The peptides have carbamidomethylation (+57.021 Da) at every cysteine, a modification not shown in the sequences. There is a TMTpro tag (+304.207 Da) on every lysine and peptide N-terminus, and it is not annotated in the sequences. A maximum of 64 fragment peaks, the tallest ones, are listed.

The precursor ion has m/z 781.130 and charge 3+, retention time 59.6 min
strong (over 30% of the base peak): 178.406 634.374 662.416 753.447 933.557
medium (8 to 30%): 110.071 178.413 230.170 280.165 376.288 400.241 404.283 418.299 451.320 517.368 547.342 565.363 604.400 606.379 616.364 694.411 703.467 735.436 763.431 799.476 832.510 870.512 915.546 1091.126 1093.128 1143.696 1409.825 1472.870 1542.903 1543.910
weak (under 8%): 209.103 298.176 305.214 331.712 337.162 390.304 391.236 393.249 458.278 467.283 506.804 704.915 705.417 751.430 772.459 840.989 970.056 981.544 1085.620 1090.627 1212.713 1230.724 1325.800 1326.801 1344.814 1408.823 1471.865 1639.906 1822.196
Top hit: VLSVETPLSIQAHPNK
Reliability: confident, 99%
Explained intensity: 47%
Backbone bonds with an ion: 13 of 15
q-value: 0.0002
Residues the ladder does not order: P7-L8, I10-Q11
Peak labels: 110.071 [Imm-H], 209.103 [AH internal], 280.165 [PLS-H2O internal], 298.176 [PLS internal], 305.214 [intact tag], 331.712 [y3++], 337.162 [QAH internal], 376.288 [a1+], 400.241 [y4++], 404.283 [b1+], 451.320 [y1+], 517.368 [b2+], 565.363 [y2+], 604.400 [b3+], 662.416 [y3+], 703.467 [b4+], 704.915 [y10++], 705.417 [y10++ 13C], 799.476 [y4+], 832.510 [b5+], 870.512 [y5+], 915.546 [b6-H2O+], 933.557 [b6+], 981.544 [y6-NH3+], 1143.696 [b8+], 1212.713 [b9-H2O+], 1230.724 [b9+], 1325.800 [b10-H2O+], 1326.801 [b10-H2O+ 13C], 1408.823 [y10+], 1471.865 [b11+], 1542.903 [b12+], 1543.910 [b12+ 13C]

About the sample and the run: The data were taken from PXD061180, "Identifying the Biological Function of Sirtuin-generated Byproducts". This sample is of Homo sapiens origin. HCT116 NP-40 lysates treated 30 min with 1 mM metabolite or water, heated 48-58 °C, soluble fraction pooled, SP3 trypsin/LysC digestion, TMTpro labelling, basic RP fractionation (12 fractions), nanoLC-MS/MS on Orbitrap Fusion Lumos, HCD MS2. The sample: strain: HCT116; material: cell lysate; extract: soluble fraction after 48-58 °C heat gradient; multiplexed treatments: water control, O-acetyl-ADP-ribose, ADP-ribose, nicotinamide, NAD, AMP (1 mM each). The protease here was trypsin. Mass spectrometer Orbitrap Fusion Lumos, fragmentation HCD.